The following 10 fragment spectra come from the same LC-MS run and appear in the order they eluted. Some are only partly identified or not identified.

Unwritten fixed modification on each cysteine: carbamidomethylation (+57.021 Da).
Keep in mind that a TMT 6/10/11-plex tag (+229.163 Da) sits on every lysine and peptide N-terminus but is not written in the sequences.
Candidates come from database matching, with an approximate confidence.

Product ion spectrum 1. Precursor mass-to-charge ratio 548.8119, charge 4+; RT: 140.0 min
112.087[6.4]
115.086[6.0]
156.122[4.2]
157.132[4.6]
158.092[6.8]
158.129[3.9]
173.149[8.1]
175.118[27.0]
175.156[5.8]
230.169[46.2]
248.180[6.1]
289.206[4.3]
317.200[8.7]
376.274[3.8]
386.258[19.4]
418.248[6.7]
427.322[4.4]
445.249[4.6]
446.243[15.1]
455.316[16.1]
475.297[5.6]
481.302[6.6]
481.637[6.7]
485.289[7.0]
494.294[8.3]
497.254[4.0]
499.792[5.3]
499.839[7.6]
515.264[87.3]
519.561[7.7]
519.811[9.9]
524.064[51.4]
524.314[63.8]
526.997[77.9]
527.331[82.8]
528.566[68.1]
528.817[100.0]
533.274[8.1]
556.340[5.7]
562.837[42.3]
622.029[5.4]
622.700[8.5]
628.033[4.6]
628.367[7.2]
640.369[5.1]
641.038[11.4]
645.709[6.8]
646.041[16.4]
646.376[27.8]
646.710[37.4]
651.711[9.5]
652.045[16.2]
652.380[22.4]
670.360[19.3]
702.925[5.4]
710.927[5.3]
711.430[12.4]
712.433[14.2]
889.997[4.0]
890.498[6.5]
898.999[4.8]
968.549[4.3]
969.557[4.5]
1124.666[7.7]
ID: SES[Phospho]PKPKPQAQAR via the M+1 peak 0.99
Annotation: 112.087 Imm-R-NH3, 158.092 y1-NH3, 175.118 y1, 230.169 tag ion, 289.206 a1, 317.200 b1, 418.248 a2, 445.249 y4, 446.243 b2, 485.289 b5-H3PO4^2+, 515.264 b3-H3PO4, 524.064 parent-H3PO4^4+, 524.314 parent-H3PO4^4+ 13C, 526.997 y10^3+, 527.331 y10^3+ 13C, 562.837 y8^2+, 670.360 y6, 1124.666 y8

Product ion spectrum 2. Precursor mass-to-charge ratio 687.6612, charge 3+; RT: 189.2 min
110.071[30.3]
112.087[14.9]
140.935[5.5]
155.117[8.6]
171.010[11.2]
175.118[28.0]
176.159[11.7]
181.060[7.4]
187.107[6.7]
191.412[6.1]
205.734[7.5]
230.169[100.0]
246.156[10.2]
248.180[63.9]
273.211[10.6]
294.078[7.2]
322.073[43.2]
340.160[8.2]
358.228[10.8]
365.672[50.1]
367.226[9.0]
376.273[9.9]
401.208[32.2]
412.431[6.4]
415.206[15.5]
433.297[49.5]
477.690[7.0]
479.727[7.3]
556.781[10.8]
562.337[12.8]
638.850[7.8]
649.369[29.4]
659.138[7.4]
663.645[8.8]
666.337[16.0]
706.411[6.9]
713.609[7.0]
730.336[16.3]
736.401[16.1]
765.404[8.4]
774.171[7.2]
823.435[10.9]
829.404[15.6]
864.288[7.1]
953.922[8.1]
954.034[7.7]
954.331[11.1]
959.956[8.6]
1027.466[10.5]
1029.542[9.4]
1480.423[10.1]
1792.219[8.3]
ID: HTM[Oxidation]DVES[Phospho]LSSSEGK 0.95
Annotation: 110.071 Imm-H, 230.169 tag ion, 365.672 b4^2+, 367.226 b1, 376.273 y1, 415.206 b5^2+, 433.297 y2, 479.727 b6^2+, 562.337 y3, 649.369 y4, 666.337 b4-CH4SO, 730.336 b4, 736.401 y5, 765.404 b5-CH4SO, 823.435 y6, 829.404 b5, 1027.466 b7-H3PO4

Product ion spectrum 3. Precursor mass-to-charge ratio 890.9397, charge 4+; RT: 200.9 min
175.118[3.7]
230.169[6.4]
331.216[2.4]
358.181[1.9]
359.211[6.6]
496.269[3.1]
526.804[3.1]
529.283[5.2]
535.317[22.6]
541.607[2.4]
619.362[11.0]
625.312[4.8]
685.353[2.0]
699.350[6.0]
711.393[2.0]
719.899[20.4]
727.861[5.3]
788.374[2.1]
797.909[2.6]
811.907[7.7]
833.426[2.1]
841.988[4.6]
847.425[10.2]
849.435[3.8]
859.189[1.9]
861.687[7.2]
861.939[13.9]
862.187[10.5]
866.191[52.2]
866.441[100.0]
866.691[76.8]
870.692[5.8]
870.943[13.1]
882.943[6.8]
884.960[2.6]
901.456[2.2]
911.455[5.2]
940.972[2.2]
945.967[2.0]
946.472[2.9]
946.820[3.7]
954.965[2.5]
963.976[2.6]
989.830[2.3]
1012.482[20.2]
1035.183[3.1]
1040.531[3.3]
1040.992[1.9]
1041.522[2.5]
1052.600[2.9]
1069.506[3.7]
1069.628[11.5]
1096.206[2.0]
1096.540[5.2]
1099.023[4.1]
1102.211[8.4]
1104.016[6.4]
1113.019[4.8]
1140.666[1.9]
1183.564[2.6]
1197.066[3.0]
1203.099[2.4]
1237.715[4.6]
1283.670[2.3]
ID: EHEYLRPGGEGPAAAGSDGGSPAPGSLKNS[Phospho]R via the M+1 peak 0.75; alternatively EHEYLRPGGEGPAAAGSDGGSPAPGS[Phospho]LKNSR via the M+1 peak 0.20
Annotation for the first candidate: 175.118 y1, 230.169 tag ion, 331.216 a1, 358.181 y3-H3PO4, 359.211 b1, 496.269 b2, 529.283 b6^2+, 535.317 y8-H3PO4^2+, 541.607 b13^3+, 619.362 y10-H3PO4^2+, 625.312 b3, 699.350 b10^2+, 719.899 y13-H3PO4^2+, 727.861 b11^2+, 788.374 b4, 811.907 b13^2+, 847.425 b14^2+, 849.435 y16-H3PO4^2+, 866.191 parent-H3PO4^4+, 866.441 parent-H3PO4^4+ 13C, 866.691 parent-H3PO4^4+ 13C2, 882.943 b15^2+, 884.960 y17-H3PO4^2+, 901.456 b5, 911.455 b16^2+, 945.967 b17-H2O^2+, 946.472 b17-H2O^2+ 13C, 954.965 b17^2+, 1012.482 b18^2+, 1040.531 b6-NH3, 1040.992 b19^2+, 1069.506 b20^2+, 1069.628 y8-H3PO4, 1104.016 b21-H2O^2+, 1113.019 b21^2+, 1140.666 y9-H3PO4, 1197.066 b23^2+, 1203.099 y25-H3PO4^2+, 1237.715 y10-H3PO4

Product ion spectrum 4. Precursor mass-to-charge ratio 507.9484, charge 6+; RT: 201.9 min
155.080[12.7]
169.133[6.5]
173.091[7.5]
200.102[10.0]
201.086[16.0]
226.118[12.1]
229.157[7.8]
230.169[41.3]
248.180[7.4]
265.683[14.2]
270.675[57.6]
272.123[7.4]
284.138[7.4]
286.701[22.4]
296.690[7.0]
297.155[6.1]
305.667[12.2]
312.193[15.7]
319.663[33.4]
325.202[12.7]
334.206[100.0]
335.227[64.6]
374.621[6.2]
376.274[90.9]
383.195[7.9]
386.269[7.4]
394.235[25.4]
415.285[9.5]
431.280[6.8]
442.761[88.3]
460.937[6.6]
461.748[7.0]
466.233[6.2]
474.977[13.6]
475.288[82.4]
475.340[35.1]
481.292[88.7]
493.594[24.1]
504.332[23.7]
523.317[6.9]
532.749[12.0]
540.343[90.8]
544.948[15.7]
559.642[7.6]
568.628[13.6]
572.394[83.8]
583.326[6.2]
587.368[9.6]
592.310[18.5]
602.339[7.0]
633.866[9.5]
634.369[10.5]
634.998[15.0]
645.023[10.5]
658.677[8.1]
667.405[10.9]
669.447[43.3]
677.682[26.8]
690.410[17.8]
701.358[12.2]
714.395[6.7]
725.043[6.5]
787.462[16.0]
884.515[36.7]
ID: RPTT[Phospho]PSNGKPGAAAGAGAAEAPPVK via the M+2 peak 0.45; alternatively RPTT[Phospho]PSN[Deamidated]GKPGAAAGAGAAEAPPVK via the M+1 peak 0.30; alternatively RPT[Phospho]TPSNGKPGAAAGAGAAEAPPVK via the M+2 peak 0.10
Annotation for the first candidate: 200.102 int GAA, 226.118 int PGA, 230.169 tag ion, 272.123 int AAE, 286.701 y3^2+, 297.155 int PGAA, 334.206 b4-H3PO4^2+, 335.227 y4^2+, 376.274 y1, 383.195 b4^2+, 386.269 b1, 466.233 b6-H2O^2+, 475.340 y2, 572.394 y3, 667.405 b4-H3PO4, 669.447 y4, 690.410 b9-H3PO4^2+

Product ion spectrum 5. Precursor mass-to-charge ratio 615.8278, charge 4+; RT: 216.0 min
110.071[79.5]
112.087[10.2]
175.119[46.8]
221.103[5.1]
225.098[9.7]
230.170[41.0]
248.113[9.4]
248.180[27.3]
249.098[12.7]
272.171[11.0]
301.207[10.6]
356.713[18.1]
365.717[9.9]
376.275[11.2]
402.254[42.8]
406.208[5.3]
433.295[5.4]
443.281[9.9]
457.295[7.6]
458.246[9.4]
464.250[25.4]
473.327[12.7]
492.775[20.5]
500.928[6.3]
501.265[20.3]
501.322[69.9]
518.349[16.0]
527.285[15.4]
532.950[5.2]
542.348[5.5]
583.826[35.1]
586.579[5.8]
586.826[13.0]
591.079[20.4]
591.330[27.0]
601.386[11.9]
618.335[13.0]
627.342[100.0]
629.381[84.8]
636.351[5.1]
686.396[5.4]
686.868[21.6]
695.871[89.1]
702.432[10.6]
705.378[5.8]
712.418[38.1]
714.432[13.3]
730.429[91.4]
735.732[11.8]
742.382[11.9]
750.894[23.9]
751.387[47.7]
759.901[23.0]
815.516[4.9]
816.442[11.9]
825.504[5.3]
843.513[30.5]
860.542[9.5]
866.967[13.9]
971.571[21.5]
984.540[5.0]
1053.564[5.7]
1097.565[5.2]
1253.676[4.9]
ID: ATVQTLQHSLS[Phospho]GHEKER via the M+1 peak 0.99
Annotation: 110.071 Imm-H, 112.087 Imm-R-NH3, 175.119 y1, 225.098 int HS, 230.170 tag ion, 301.207 b1, 402.254 b2, 473.327 a3, 492.775 y6^2+, 501.322 b3, 527.285 y7-H3PO4^2+, 583.826 y8-H3PO4^2+, 591.079 parent-H3PO4^4+, 591.330 parent-H3PO4^4+ 13C, 601.386 a4, 627.342 y9-H3PO4^2+, 629.381 b4, 695.871 y10-H3PO4^2+, 702.432 a5, 712.418 b5-H2O, 730.429 b5, 759.901 y11-H3PO4^2+, 815.516 a6, 816.442 y12-H3PO4^2+, 825.504 b6-H2O, 843.513 b6, 866.967 y13-H3PO4^2+, 971.571 b7, 984.540 y6, 1053.564 y7-H3PO4, 1253.676 y9-H3PO4

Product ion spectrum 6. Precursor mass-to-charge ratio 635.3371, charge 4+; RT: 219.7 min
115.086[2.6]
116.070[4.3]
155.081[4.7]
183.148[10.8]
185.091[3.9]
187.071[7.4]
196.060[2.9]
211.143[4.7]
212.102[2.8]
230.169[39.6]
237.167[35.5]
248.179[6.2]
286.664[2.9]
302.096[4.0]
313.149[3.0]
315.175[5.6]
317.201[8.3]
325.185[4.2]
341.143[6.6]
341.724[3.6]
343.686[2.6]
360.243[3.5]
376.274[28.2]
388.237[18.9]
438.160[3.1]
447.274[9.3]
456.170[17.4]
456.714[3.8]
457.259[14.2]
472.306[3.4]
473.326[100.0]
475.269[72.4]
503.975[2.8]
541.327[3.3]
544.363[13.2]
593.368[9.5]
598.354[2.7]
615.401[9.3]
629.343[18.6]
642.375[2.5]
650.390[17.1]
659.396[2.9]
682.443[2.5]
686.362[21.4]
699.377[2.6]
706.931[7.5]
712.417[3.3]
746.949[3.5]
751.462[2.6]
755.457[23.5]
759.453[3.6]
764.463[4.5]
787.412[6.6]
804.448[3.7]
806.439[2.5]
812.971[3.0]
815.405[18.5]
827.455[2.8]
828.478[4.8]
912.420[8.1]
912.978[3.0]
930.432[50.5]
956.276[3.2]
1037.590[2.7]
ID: SASPGGEDPLNKS[Phospho]GSAAPK via the M+1 peak 0.90; alternatively SASPGGEDPLNKSGS[Phospho]AAPK via the M+1 peak 0.05
Annotation for the first candidate: 155.081 int PG, 183.148 int PL-CO, 185.091 int SP, 187.071 int GE, 211.143 int PL, 212.102 int PGG, 230.169 tag ion, 237.167 y2^2+, 302.096 int GED, 313.149 int ASPG, 317.201 b1, 325.185 int PLN, 341.143 int PGGE, 360.243 a2, 376.274 y1, 388.237 b2, 447.274 a3, 456.170 int PGGED, 457.259 b3-H2O, 472.306 int NK, 473.326 y2, 475.269 b3, 544.363 y3, 593.368 y8-H3PO4^2+, 615.401 y4, 629.343 b5, 650.390 y9-H3PO4^2+, 682.443 int PLNK, 686.362 b6, 699.377 y9^2+, 706.931 y10-H3PO4^2+, 755.457 y11-H3PO4^2+, 759.453 y6, 787.412 a7, 804.448 y11^2+, 806.439 b12^2+, 812.971 y12-H3PO4^2+, 815.405 b7, 828.478 y7-H3PO4, 912.420 b8-H2O, 912.978 b15-H3PO4^2+, 930.432 b8

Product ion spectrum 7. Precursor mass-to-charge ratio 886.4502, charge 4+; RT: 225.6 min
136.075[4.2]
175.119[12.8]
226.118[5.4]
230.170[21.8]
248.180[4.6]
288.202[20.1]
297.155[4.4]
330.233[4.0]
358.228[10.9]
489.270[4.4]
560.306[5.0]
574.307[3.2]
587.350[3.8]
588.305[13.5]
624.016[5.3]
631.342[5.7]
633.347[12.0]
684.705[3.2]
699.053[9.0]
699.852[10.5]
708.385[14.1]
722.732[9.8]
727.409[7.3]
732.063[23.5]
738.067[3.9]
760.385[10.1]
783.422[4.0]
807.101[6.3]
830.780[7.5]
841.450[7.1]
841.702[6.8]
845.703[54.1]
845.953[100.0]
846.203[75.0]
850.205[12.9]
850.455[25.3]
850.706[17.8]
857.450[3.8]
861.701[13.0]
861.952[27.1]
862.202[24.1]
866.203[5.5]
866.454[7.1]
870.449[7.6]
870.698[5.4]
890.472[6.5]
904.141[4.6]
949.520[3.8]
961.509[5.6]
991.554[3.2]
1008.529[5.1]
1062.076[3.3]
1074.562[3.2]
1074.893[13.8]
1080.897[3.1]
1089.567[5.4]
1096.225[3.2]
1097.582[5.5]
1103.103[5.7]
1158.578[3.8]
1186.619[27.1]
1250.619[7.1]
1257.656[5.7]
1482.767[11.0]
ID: QMAAESTARPGS[Phospho]AAKPGAAPGAAYGM[Oxidation]AVELR via the M+1 peak 0.85; alternatively other 0.15
Annotation: 136.075 Imm-Y, 175.119 y1, 230.170 tag ion, 288.202 y2, 330.233 a1, 358.228 b1, 489.270 b2, 560.306 b3, 587.350 y5, 588.305 b9^2+, 631.342 b4, 699.852 b12-H3PO4^2+, 727.409 y7-CH4SO, 760.385 b5, 861.701 parent-H3PO4^4+, 861.952 parent-H3PO4^4+ 13C, 862.202 parent-H3PO4^4+ 13C2, 890.472 y8-CH4SO, 949.520 b15-H3PO4^2+, 961.509 y9-CH4SO, 1062.076 b18-H3PO4^2+, 1089.567 y11-CH4SO, 1158.578 b9-NH3, 1186.619 y12-CH4SO, 1250.619 y12, 1257.656 y13-CH4SO, 1482.767 y16-CH4SO

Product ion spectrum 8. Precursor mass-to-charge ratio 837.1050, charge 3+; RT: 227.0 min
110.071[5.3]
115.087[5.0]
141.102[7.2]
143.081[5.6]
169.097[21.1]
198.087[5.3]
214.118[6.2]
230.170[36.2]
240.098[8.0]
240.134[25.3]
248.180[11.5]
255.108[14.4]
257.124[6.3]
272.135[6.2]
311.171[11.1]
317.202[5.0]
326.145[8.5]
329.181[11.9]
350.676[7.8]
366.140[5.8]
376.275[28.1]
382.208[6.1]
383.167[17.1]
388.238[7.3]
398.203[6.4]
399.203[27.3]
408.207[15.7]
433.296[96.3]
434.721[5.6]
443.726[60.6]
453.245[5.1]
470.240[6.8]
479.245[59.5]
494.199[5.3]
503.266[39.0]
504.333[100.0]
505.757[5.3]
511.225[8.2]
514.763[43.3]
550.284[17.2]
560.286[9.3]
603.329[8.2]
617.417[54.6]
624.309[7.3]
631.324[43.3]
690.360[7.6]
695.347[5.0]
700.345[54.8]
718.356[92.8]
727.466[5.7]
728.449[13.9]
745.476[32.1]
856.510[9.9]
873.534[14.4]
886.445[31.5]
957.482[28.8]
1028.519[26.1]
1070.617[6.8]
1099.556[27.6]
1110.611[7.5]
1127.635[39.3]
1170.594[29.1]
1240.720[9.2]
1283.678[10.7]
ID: SADGASPAAAAAIGS[Phospho]QQQLAGK via the M+1 peak 0.99
Annotation: 115.087 int AA-CO, 141.102 int PA-CO, 143.081 int AA, 169.097 int PA, 214.118 int AAA, 230.170 tag ion, 240.134 int PAA, 257.124 int QQ, 311.171 int PAAA, 317.202 b1, 376.275 y1, 382.208 int PAAAA, 388.238 b2, 433.296 y2, 453.245 int PAAAAA, 503.266 b3, 504.333 y3, 560.286 b4, 603.329 a5, 617.417 y4, 631.324 b5, 690.360 a6, 700.345 b6-H2O, 718.356 b6, 728.449 y5-NH3, 745.476 y5, 856.510 y6-NH3, 873.534 y6, 886.445 b8, 957.482 b9, 1028.519 b10, 1070.617 y8-H3PO4, 1099.556 b11, 1127.635 y9-H3PO4, 1170.594 b12, 1240.720 y10-H3PO4, 1283.678 b13

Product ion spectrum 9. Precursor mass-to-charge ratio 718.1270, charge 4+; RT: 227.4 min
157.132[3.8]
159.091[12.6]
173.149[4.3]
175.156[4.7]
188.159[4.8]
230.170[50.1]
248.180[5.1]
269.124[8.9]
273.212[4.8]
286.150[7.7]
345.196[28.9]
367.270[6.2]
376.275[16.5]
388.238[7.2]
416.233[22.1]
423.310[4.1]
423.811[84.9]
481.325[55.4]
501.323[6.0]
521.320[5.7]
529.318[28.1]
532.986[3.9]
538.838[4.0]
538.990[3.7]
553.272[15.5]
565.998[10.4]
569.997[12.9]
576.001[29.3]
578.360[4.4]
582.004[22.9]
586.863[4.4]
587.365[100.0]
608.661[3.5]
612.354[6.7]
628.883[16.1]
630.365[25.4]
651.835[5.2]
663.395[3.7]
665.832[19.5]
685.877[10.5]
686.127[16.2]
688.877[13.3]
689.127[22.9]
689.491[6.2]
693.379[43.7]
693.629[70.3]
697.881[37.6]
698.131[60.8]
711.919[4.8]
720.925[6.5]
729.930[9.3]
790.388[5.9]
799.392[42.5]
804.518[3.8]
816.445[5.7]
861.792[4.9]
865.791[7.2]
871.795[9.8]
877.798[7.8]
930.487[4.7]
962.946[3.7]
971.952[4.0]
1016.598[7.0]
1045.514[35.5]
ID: DALTWNDERPST[Phospho]PDDIKK via the M+1 peak 0.98
Annotation: 159.091 Imm-W, 230.170 tag ion, 286.150 int ER, 345.196 b1, 367.270 y2^2+, 376.275 y1, 388.238 a2, 416.233 b2, 423.811 y3^2+, 481.325 y4^2+, 501.323 a3, 529.318 b3, 538.838 y5^2+, 578.360 y6-H2O^2+, 587.365 y6^2+, 608.661 y11^3+, 612.354 b4-H2O, 628.883 y7-H3PO4^2+, 630.365 b4, 665.832 b9^2+, 693.379 parent-H3PO4^4+, 693.629 parent-H3PO4^4+ 13C, 720.925 y9-H3PO4^2+, 799.392 b12-H3PO4^2+, 816.445 b5, 930.487 b6, 962.946 b15-H3PO4^2+, 1045.514 b7

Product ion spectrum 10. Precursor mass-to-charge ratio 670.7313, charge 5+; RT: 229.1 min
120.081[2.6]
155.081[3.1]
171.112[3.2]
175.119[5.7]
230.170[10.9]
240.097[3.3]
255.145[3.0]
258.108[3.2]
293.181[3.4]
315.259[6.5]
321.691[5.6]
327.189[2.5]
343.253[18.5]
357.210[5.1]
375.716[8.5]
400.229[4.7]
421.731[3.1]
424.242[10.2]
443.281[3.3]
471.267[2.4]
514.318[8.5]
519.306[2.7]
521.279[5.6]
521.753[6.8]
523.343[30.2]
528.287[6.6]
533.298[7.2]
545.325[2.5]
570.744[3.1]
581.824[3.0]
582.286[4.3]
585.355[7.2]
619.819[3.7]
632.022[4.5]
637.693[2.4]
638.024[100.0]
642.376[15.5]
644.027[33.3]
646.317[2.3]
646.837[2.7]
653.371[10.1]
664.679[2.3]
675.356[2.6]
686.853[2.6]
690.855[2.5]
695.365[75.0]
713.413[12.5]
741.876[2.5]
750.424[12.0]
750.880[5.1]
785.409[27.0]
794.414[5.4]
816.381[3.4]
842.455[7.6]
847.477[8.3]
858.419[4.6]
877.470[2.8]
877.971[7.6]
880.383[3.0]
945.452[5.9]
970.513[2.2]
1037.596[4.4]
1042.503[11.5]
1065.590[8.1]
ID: AAAAAGAEQAGTGAAAAGLAATGPTPSGGS[Phospho]FGAGPAR via the M+1 peak 0.75; alternatively AAAAAGAEQAGTGAAAAGLAATGPTPS[Phospho]GGSFGAGPAR via the M+1 peak 0.15
Annotation for the first candidate: 120.081 Imm-F, 175.119 y1, 230.170 tag ion, 400.229 y4, 443.281 b3, 471.267 y5, 514.318 b4, 521.753 y12-H3PO4^2+, 528.287 y6, 570.744 y12^2+, 585.355 b5, 642.376 b6, 675.356 y7, 713.413 b7, 842.455 b8, 858.419 y10-H3PO4, 945.452 y11-H3PO4, 970.513 b9, 1042.503 y12-H3PO4

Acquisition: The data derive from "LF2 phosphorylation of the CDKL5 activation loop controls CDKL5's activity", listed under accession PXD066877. The biological source of the sample is Chlamydomonas reinhardtii. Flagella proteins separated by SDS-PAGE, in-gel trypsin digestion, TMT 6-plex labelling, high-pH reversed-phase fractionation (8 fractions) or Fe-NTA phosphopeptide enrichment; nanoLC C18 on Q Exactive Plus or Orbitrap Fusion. Digestion of the proteins employed trypsin. Peptides were fragmented with HCD.